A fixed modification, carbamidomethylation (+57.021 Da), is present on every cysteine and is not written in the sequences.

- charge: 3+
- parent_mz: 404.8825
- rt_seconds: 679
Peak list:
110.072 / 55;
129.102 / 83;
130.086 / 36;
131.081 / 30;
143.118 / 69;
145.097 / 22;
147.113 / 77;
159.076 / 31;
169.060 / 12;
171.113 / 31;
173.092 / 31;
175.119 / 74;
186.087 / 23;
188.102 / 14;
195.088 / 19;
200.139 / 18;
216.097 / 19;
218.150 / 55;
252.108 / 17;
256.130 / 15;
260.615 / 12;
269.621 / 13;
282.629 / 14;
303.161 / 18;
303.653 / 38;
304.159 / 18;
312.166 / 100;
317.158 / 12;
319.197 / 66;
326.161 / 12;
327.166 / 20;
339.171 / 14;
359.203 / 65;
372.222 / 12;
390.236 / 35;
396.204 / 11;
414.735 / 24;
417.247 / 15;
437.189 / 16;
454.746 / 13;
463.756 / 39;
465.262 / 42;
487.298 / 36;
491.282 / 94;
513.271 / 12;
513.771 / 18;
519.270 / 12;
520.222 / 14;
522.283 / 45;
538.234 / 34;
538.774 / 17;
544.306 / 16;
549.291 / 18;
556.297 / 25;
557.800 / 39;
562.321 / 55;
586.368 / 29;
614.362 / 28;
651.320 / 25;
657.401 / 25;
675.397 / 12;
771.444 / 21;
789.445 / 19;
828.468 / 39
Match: TGQHNLATATAK
Probability: 99%
Alternatives: none found
Formula: C50H85N17O18
Monoisotopic mass: 1211.6258 Da
Intensity explained: 51%
Measured neutral mass: 1211.626 Da
Stretches of unproven order: none
Peak identities: 110.072 [immonium H], 129.102 [y1-H2O], 130.086 [y1-NH3], 131.081 [a2], 145.097 [int AT-CO], 147.113 [y1], 159.076 [b2], 173.092 [int AT], 186.087 [int GQ], 200.139 [y2-H2O], 218.150 [y2], 252.108 [int HN], 260.615 [b5-H2O++], 269.621 [b5++], 317.158 [b6-H2O++], 319.197 [y3], 326.161 [b6++], 372.222 [y4-H2O], 390.236 [y4], 437.189 [int GQHN], 454.746 [y9-H2O++], 463.756 [y9++], 491.282 [y5], 519.270 [y10-NH3++], 520.222 [b5-H2O], 538.234 [b5], 544.306 [y6-H2O], 556.297 [y11++], 562.321 [y6], 651.320 [b6], 675.397 [y7], 789.445 [y8]
Probably co-isolated: VANTGNAVKPSR, charge 3, m/z 405.23; its peaks: 171.113 [b2], 175.119 [y1], 359.203 [y3], 487.298 [y4], 586.368 [y5], 657.401 [y6], 771.444 [y7], 828.468 [y8]

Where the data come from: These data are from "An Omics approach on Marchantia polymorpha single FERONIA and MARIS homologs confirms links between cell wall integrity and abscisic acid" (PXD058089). The sample was sourced from Marchantia polymorpha. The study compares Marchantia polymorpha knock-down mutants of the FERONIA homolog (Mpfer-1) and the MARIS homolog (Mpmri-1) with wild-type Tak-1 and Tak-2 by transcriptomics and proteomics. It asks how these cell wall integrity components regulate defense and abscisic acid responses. Sample details: run type: fraction series; material: thallus with rhizoids; pooled conditions: Tak-1, Tak-2, Mpfer-1, Mpmri-1; extract: strong cation exchange fractionation; fraction: SCX fraction 8. Enzymatic digestion was performed using trypsin. Which instrument and fragmentation? Q Exactive Plus and HCD.